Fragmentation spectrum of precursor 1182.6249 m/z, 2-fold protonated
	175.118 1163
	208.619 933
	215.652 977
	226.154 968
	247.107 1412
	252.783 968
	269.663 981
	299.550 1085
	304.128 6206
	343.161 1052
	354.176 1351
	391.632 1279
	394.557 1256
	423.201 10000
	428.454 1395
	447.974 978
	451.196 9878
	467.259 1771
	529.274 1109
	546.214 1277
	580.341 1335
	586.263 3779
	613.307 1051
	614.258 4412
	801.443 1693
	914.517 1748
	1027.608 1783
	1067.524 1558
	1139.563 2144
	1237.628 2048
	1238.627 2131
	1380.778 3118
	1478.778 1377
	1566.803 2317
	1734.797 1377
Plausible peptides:
1. [Delta:H(2)C(2)]-YGGFYLGSIGGPAAILAQDNILK (prob. 40%)
Assigned peaks:
	175.118 1163 unassigned
	208.619 933 unassigned
	215.652 977 unassigned
	226.154 968 unassigned
	247.107 1412 b2
	252.783 968 unassigned
	269.663 981 unassigned
	299.550 1085 unassigned
	304.128 6206 b3
	343.161 1052 internal-DNI
	354.176 1351 unassigned
	391.632 1279 unassigned
	394.557 1256 unassigned
	423.201 10000 a4
	428.454 1395 unassigned
	447.974 978 unassigned
	451.196 9878 b4
	467.259 1771 unassigned
	529.274 1109 unassigned
	546.214 1277 unassigned
	580.341 1335 unassigned
	586.263 3779 a5
	613.307 1051 unassigned
	614.258 4412 b5
	801.443 1693 y7
	914.517 1748 unassigned
	1027.608 1783 y9
	1067.524 1558 unassigned
	1139.563 2144 unassigned
	1237.628 2048 unassigned
	1238.627 2131 unassigned
	1380.778 3118 y14
	1478.778 1377 unassigned
	1566.803 2317 unassigned
	1734.797 1377 unassigned

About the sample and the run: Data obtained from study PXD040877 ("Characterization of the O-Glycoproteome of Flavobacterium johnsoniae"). Organism(s): Flavobacterium johnsoniae UW101. Recorded for this sample: strain: UW101; material: soluble fraction; extract: SDS-PAGE gel bands, trypsin digest. Protease for the digest: trypsin. The mass spectrometer was Orbitrap Fusion Lumos.